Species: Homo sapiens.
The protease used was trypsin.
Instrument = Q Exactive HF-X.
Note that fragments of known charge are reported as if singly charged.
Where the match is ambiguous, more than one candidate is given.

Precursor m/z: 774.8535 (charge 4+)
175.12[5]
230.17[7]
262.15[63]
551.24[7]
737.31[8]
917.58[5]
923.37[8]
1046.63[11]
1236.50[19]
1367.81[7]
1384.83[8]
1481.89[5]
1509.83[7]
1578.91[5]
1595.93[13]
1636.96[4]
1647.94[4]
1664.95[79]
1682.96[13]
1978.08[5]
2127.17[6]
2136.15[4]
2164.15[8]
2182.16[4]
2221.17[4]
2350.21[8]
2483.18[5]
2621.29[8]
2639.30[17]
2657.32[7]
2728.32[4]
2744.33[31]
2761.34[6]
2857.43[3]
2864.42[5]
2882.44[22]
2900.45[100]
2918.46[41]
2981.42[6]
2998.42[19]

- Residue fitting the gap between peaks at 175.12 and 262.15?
  Delta = 87.03; match: serine (S) (residue mass 87.03).

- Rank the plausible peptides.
  [+229.1629]-TK[+229.1629]TQEIS[+79.9663]RPNS[+79.9663]PSEGEGESSDSR (0.90)

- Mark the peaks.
  175.12 y1+ | 262.15 y2+ | 551.24 y5+ | 737.31 y7+ | 923.37 y9+ | 1236.50 y12+ | 917.58 b4+ | 1046.63 b5+ | 1384.83 b8-H3PO4+ | 1481.89 b9-H3PO4+ | 1595.93 b10-H3PO4+ | 230.17 tag ion

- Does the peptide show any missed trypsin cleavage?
  1 in total, after K2.

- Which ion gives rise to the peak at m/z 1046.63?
  m/z 1046.63 is due to b5+, that is, the first 5 residues (TKTQE), charge 1+.

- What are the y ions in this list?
  y1, y2, y5, y7, y9 and y12.